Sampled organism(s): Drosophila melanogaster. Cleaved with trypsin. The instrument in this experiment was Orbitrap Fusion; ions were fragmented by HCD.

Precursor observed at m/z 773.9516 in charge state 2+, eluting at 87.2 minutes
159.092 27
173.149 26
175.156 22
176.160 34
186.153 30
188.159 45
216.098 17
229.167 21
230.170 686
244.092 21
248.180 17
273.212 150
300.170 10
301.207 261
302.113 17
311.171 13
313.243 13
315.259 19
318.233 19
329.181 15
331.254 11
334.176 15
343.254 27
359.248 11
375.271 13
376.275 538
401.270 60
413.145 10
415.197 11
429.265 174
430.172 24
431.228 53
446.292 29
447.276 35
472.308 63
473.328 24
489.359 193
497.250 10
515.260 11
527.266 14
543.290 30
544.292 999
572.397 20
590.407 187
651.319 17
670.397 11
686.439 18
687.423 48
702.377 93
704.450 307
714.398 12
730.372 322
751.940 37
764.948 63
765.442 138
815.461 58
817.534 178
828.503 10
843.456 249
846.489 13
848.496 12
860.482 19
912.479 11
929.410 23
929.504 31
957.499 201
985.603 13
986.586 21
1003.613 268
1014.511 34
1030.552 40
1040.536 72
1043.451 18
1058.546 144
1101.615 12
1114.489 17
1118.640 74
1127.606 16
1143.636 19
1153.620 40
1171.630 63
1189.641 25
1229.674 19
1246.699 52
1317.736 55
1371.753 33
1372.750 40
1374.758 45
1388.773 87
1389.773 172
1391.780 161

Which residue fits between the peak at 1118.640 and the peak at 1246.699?
The gap comes to 128.059. The residue that fits is glutamine (Q), residue mass 128.059.

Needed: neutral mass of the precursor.
1545.889 Da [(m/z − 1.00728) × 2].

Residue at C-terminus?
Lysine (K)

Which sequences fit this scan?
[TMT6plex]-AQDWLNTIK[TMT6plex]
Reliability: 0.99

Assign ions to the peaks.
159.092 [imm(W)] | 216.098 [int. NT] | 230.170 [tag ion] | 244.092 [int. QD] | 273.212 [a1+] | 300.170 [int. WL] | 301.207 [b1+] | 302.113 [int. DW] | 311.171 [int. LNT-H2O] | 329.181 [int. LNT] | 359.248 [y1-NH3+] | 376.275 [y1+] | 401.270 [a2+] | 415.197 [int. DWL] | 429.265 [b2+] | 430.172 [int. QDW] | 489.359 [y2+] | 515.260 [int. WLNT] | 527.266 [b3-NH3+] | 544.292 [b3+] | 572.397 [y3-H2O+] | 590.407 [y3+] | 686.439 [y4-H2O+] | 687.423 [y4-NH3+] | 702.377 [a4+] | 704.450 [y4+] | 730.372 [b4+] | 764.948 [parent-H2O++] | 765.442 [parent-NH3++] | 815.461 [a5+] | 817.534 [y5+] | 843.456 [b5+] | 929.504 [a6+] | 957.499 [b6+] | 985.603 [y6-H2O+] | 986.586 [y6-NH3+] | 1003.613 [y6+] | 1030.552 [a7+] | 1040.536 [b7-H2O+] | 1058.546 [b7+] | 1101.615 [y7-NH3+] | 1118.640 [y7+] | 1143.636 [a8+] | 1153.620 [b8-H2O+] | 1171.630 [b8+] | 1229.674 [y8-NH3+] | 1246.699 [y8+]